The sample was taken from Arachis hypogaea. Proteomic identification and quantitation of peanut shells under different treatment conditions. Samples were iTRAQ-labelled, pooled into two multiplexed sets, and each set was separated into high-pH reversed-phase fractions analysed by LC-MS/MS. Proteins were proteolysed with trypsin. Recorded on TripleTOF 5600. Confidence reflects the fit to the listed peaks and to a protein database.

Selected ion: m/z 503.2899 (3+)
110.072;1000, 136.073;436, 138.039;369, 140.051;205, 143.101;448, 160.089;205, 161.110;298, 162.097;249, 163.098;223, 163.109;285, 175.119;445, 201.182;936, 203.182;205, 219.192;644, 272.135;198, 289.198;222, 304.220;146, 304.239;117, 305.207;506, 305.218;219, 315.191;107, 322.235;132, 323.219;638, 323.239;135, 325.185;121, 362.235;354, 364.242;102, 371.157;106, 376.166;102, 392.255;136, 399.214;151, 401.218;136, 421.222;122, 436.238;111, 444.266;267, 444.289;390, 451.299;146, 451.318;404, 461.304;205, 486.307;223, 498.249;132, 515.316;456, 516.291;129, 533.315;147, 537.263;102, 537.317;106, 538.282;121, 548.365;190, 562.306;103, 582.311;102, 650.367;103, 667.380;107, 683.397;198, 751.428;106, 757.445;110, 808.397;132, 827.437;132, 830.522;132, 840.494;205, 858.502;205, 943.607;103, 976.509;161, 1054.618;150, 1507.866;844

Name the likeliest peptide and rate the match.
1. (+304.21)-RAPAGTLTFNR, 0.99

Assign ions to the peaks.
y1 (175.119); y2-NH3 (272.135); cleaved tag (305.218); y3 (436.238); b1 (461.304); b7^2 (486.307); b2-NH3 (515.316); y4 (537.263); y5 (650.367); b10^2 (667.380); b4-NH3 (683.397); y6 (751.428); b5 (757.445); a6 (830.522); b6-H2O (840.494); b6 (858.502); y9 (976.509); b8-H2O (1054.618); precursor (1507.866)

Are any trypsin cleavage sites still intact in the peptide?
n = 1; after R1.

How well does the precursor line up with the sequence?
The calculated value is m/z 503.2931, and the resulting error is -6.3 ppm.